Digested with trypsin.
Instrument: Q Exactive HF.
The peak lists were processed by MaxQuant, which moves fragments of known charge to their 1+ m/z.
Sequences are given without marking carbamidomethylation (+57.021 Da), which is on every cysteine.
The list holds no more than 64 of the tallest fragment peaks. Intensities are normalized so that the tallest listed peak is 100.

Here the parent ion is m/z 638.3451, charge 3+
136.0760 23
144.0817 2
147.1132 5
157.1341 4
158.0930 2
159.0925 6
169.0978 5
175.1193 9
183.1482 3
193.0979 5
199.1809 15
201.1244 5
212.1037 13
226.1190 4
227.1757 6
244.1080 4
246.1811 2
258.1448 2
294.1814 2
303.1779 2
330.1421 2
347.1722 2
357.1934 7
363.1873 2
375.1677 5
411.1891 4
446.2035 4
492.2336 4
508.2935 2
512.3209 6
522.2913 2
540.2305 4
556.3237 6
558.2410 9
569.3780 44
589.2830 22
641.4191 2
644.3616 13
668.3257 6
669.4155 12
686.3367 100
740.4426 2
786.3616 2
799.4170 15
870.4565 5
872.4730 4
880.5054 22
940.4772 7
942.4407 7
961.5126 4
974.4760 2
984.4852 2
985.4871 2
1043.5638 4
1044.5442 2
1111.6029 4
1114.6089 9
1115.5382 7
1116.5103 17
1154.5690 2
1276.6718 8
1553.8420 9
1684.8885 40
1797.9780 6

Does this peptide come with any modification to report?
No.

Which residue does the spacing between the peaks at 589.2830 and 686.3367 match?
The two peaks differ by 97.0537; this matches proline (P), residue mass 97.0528.

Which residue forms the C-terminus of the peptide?
K, that is, lysine.

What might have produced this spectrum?
AKGWIIPNYALPPSEEK (0.99)

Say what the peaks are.
136.0760 is Y immonium, 147.1132 is y1+, 159.0925 is W immonium, 199.1809 is int II-CO, 212.1037 is int PN, 227.1757 is int II, 244.1080 is int GW, 258.1448 is y2-H2O+, 357.1934 is int GWI, 375.1677 is int PNY, 411.1891 is int PPSE, 446.2035 is int PNYA, 492.2336 is y4+, 522.2913 is b9++, 540.2305 is int PPSEE, 556.3237 is b5+, 589.2830 is y5+, 641.4191 is a6+, 668.3257 is y6-H2O+, 669.4155 is b6+, 686.3367 is y6+, 799.4170 is y7+, 870.4565 is y8+, 880.5054 is b8+, 1043.5638 is b9+, 1114.6089 is b10+

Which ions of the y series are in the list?
y1, y4, y5, y6, y7 and y8.

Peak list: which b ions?
b5, b6, b8, b9 and b10.